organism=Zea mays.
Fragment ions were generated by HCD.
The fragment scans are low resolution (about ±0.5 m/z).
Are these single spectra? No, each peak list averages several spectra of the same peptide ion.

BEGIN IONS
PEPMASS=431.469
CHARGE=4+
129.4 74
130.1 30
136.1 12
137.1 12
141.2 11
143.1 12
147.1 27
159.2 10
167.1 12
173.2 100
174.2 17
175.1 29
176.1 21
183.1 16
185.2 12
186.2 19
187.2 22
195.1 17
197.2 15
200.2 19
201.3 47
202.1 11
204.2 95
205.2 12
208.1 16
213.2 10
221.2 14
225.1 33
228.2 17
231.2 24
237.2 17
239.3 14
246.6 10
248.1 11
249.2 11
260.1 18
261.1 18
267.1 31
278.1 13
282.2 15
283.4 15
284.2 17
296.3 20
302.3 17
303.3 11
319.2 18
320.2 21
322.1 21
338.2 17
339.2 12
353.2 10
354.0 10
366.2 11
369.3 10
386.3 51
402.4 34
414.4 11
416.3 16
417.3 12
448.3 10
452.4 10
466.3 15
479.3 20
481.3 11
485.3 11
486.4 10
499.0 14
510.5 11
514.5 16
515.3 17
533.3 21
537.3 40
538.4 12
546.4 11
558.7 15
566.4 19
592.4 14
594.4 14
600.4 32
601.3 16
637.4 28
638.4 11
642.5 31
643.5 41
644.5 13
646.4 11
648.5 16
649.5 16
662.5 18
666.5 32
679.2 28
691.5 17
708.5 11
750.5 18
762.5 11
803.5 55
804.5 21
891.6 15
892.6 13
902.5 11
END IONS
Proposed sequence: AASHGGLNLVHEAFN(+0.98)GK
Estimated probability: 0.99
Modified residues: deamidation on N15 | Matched intensity: 24% | Cleavages seen: 11 of 16 | Order not fixed by the main ion series: S3-G6, L7-N8
Identified fragments: 130.1 -> y1-NH3 | 143.1 -> b2 | 147.1 -> y1 | 186.2 -> y2-H2O | 187.2 -> y2-NH3 | 204.2 -> y2 | 319.2 -> y3 | 402.4 -> y7++ or b9-H2O++ | 448.3 -> y4-H2O | 466.3 -> y4 | 481.3 -> b6 | 537.3 -> y5 | 538.4 -> y5 iso1 | 666.5 -> y6 | 708.5 -> b8 | 803.5 -> y7 | 804.5 -> y7 iso1 | 902.5 -> y8